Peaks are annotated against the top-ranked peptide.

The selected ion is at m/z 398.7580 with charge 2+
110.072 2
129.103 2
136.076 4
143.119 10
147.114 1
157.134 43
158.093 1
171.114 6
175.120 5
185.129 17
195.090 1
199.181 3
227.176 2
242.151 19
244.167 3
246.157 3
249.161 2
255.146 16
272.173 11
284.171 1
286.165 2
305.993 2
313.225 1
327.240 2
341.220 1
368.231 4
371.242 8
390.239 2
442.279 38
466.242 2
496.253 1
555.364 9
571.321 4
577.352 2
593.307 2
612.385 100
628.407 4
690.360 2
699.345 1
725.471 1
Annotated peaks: 143.119 LG-CO internal, 157.134 a2, 158.093 y1-NH3, 171.114 LG internal, 175.120 y1, 185.129 b2, 242.151 b3, 255.146 y2-NH3, 272.173 y2, 341.220 GLAV internal, 371.242 y3, 442.279 y4, 555.364 y5, 612.385 y6, 725.471 y7
Leading candidate: ALGLAVPR
Match confidence: 99%
Modifications: none; Chemical formula: C36H65N11O9; Calculated monoisotopic mass: 795.4967 Da; Mass error: +6.0 ppm; Protein's organism: Homo sapiens; Order taken from the database: none

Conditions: Taxon: Homo sapiens. Fragmentation method: HCD.